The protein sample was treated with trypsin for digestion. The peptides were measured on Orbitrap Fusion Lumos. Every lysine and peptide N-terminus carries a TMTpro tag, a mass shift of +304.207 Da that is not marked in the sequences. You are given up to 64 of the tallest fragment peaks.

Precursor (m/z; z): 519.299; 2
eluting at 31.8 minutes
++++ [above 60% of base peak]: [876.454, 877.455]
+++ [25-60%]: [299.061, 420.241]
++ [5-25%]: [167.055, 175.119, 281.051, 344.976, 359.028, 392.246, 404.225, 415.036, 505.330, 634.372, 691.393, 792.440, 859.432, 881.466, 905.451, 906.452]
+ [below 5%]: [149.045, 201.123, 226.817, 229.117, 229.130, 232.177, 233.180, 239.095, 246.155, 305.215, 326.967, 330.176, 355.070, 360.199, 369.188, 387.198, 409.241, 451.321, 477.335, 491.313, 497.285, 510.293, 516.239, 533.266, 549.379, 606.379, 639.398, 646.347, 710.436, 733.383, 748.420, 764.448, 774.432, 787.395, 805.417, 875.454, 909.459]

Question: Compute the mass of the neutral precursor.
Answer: Neutral mass: 1036.583 Da; formula: (m/z − 1.00728) × 2.

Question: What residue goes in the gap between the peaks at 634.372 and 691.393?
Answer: The separation is 57.021, consistent with glycine (G) at residue mass 57.021.

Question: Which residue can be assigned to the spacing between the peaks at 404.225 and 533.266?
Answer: For a gap of 129.041, the match is glutamate (E), with residue mass 129.043.

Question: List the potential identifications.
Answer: SIEGTAR
ID confidence: 99%

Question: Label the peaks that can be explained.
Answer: 404.225 -> y4, 175.119 -> y1, 634.372 -> b3, 691.393 -> b4, 792.440 -> b5, 505.330 -> b2, 392.246 -> b1, 774.432 -> b5-H2O, 510.293 -> parent-H2O^2+, 229.130 -> y2-NH3, 387.198 -> y4-NH3, 646.347 -> y6, 246.155 -> y2, 606.379 -> a3, 533.266 -> y5, 764.448 -> a5, 305.215 -> intact tag, 516.239 -> y5-NH3, 477.335 -> a2, 330.176 -> y3-NH3

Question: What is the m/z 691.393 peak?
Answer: m/z 691.393 is assigned as b4, that is, the first 4 residues (SIEG), charge 1+.

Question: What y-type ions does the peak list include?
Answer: y1, y2, y4, y5 and y6.

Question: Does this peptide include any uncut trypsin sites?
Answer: Missed sites: 0.